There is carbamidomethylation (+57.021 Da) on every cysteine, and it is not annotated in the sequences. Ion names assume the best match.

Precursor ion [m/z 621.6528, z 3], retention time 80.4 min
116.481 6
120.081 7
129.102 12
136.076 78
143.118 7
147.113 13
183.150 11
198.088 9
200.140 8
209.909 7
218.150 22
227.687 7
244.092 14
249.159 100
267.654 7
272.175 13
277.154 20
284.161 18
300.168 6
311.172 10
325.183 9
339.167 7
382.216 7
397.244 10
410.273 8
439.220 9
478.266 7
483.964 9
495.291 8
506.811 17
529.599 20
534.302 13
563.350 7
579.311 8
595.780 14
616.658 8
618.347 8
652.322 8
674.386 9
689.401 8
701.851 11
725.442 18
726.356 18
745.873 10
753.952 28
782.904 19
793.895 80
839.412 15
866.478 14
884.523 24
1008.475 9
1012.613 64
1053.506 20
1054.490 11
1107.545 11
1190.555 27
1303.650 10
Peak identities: 120.08 (imm. F) | 129.10 (y1-H2O) | 136.08 (imm. Y) | 147.11 (y1) | 200.14 (y2-H2O) | 218.15 (y2) | 249.16 (a2) | 277.15 (b2) | 284.16 (internal PSV) | 397.24 (internal IPSV) | 529.60 (y14^3) | 534.30 (internal PSVLH) | 579.31 (y5) | 595.78 (y10^2) | 652.32 (y11^2) | 701.85 (y12^2) | 793.90 (y14^2) | 839.41 (y7) | 1053.51 (y9) | 1190.56 (y10) | 1303.65 (y11)
Peptide: YIPSVLHDVEMVFDAK
How sure: 99%
Elemental formula: C86H131N19O25S
Calculated monoisotopic mass: 1861.9284 Da
Error: +4.4 ppm
Bond coverage: 9 of 15
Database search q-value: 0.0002
Organism: Homo sapiens
Residues the ladder does not order: Y1-I2, P3-S4, D8-V9, E10-M11, V12-D14

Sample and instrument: Sample origin: Homo sapiens. Conditions of this sample: material: colon biopsy tissue; clinical group: severe ulcerative colitis; treatment: none (no infliximab history). The protease used was trypsin. Fragment spectra were generated by HCD and measured on Orbitrap Exploris 480.